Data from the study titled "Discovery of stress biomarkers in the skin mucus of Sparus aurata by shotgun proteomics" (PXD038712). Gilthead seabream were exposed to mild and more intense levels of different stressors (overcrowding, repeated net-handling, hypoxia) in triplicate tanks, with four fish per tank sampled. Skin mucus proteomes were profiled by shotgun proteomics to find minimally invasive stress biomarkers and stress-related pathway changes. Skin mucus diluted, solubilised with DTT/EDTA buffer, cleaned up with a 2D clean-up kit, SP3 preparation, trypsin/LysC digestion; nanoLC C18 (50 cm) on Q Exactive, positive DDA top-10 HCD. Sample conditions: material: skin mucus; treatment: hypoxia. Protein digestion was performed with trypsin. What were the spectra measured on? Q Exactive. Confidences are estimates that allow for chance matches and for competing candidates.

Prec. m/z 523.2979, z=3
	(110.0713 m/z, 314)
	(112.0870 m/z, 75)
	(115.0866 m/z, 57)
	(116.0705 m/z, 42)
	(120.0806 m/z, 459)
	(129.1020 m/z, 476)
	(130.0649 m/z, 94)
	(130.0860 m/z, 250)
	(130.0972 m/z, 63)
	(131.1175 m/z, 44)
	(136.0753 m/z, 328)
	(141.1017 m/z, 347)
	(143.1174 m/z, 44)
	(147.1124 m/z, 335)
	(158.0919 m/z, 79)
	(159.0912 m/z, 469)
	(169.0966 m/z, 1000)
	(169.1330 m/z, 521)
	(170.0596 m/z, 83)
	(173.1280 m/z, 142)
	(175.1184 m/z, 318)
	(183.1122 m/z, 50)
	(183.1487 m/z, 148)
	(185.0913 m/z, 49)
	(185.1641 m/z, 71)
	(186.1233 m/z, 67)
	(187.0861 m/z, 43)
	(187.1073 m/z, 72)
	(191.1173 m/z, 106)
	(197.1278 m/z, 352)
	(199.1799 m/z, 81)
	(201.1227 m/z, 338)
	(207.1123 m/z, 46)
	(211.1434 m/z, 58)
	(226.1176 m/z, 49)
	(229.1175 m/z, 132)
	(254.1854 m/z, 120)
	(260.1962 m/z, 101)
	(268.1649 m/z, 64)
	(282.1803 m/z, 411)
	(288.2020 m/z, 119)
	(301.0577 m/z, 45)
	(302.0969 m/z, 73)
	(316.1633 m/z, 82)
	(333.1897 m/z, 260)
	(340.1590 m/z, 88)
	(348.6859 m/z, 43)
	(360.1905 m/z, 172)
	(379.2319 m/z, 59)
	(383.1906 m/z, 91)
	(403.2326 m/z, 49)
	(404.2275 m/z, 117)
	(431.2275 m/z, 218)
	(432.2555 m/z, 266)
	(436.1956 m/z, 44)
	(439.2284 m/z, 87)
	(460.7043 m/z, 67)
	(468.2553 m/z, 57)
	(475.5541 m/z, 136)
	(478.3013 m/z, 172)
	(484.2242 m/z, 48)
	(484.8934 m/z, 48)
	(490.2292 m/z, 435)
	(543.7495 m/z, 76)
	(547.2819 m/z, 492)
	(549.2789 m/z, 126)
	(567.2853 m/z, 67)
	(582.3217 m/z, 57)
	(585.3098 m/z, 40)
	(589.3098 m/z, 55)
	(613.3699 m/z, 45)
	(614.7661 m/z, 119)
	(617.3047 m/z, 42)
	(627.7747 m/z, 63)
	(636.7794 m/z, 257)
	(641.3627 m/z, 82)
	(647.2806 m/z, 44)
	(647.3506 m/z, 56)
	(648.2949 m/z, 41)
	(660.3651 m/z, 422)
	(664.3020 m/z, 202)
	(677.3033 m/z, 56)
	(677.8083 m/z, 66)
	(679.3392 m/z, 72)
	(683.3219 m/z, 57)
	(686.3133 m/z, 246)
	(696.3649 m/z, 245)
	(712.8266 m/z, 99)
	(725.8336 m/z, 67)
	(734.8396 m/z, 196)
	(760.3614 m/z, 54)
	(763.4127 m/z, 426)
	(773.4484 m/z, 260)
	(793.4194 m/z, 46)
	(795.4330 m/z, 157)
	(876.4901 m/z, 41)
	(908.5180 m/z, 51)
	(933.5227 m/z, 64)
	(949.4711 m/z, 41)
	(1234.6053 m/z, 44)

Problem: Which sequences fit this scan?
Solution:
  DLKPQNVLIDVTGR - 99%

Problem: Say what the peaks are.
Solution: {"imm R-NH3": 112.09, "y1-NH3": 158.09, "y1": 175.12, "a2": 201.12, "b2": 229.12, "y3-NH3": 316.16, "y3": 333.19, "int(PQN)": 340.16, "b6++": 348.69, "y4": 432.26, "int(PQNV)": 439.23, "int(KPQN)": 468.26, "y5": 547.28, "b5": 582.32, "y6": 660.37, "b6-NH3": 679.34, "b6": 696.36, "y7": 773.45, "b7": 795.43, "b8": 908.52}

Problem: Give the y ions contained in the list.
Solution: y1, y3, y4, y5, y6 and y7.